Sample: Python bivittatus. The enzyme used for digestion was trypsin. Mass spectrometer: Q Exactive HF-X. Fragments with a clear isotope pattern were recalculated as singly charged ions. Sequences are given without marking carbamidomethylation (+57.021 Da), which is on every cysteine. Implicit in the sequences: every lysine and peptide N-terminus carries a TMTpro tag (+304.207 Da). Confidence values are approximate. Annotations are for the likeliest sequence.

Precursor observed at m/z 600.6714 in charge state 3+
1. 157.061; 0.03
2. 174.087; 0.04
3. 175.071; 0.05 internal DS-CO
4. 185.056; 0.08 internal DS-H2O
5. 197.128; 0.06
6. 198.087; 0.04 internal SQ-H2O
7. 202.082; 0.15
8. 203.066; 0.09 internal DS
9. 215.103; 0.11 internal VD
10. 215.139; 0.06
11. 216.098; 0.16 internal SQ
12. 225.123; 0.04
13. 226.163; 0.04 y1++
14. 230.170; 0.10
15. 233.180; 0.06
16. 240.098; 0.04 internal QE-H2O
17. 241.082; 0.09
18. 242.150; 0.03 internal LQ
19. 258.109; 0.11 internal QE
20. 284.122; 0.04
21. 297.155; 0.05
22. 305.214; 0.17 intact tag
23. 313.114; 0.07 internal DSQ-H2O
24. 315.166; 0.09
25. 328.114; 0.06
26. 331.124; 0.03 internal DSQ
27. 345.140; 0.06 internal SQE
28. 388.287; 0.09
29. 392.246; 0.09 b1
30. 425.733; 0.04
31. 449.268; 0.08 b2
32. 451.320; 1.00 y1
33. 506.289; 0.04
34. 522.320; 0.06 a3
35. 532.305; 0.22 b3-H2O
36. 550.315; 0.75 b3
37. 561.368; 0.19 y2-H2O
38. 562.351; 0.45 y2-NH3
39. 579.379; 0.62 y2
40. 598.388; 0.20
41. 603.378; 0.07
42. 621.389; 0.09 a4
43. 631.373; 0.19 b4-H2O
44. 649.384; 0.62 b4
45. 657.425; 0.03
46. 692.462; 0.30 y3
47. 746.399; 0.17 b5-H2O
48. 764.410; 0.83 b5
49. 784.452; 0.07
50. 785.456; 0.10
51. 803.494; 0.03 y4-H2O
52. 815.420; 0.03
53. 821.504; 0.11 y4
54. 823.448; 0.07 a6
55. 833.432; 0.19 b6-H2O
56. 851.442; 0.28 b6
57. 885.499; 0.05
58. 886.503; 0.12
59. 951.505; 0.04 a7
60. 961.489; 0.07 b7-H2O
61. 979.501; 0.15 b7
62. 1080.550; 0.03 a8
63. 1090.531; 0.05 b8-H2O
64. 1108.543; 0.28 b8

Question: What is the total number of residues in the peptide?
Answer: It has 11 residues.

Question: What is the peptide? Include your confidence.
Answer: {"SGTVDSQELQK": "99%"}

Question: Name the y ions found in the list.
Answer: y1, y2, y3 and y4.

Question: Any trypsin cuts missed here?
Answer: None.

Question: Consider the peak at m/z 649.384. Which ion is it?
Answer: m/z 649.384 represents b4, namely the first 4 residues (SGTV), charge 1+.

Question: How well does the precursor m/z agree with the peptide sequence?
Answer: A theoretical m/z of 600.6713 puts the error at +0.1 ppm.